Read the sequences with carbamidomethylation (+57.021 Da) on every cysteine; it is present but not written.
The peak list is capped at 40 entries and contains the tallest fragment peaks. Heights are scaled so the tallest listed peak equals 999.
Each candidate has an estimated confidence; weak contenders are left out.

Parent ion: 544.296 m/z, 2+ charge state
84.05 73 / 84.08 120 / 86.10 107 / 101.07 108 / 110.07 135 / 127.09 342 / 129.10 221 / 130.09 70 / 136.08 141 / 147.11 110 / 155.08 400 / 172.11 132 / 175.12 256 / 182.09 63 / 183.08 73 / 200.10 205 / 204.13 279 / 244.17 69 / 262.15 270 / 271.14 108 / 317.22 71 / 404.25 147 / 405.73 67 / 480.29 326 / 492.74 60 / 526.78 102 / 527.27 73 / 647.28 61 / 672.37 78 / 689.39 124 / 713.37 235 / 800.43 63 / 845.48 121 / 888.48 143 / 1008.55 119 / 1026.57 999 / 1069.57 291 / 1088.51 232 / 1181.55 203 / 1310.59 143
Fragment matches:
ion	m/z
y_1	147.11
y_2	204.13
y_3	317.22
y_4	404.25
y_6	689.39
y_8	888.48
b_2	200.10
b_3	271.14
y_1-H2O	129.10
y_1-NH3	130.09
y_6-NH3	672.37
b_2-H2O	182.09
b_2-NH3	183.08
a_1	101.07
a_2	172.11
imm(Q-NH3)	84.05
imm(K-NH3)	84.08
imm(L/I)	86.10
Leading candidate: QAAQNK(+43.01)SLGK
Estimated confidence: 90%
Molecular formula: C44H78N16O16; Intensity explained: 32%; Cleavages seen: 7 of 9; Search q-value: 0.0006; Protein's organism: Pseudomonas aeruginosa; Residues the ladder does not order: Q1-A2, N5-K6

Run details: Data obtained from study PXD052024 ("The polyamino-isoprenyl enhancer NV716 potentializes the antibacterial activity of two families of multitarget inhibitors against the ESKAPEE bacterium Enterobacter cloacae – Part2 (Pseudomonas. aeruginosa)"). Organism of origin: Pseudomonas aeruginosa BWHPSA046. The peptides result from digestion with trypsin. Data acquired on Q Exactive Plus. Multiply charged fragments may be listed at their singly charged m/z, since the data were charge-deconvoluted.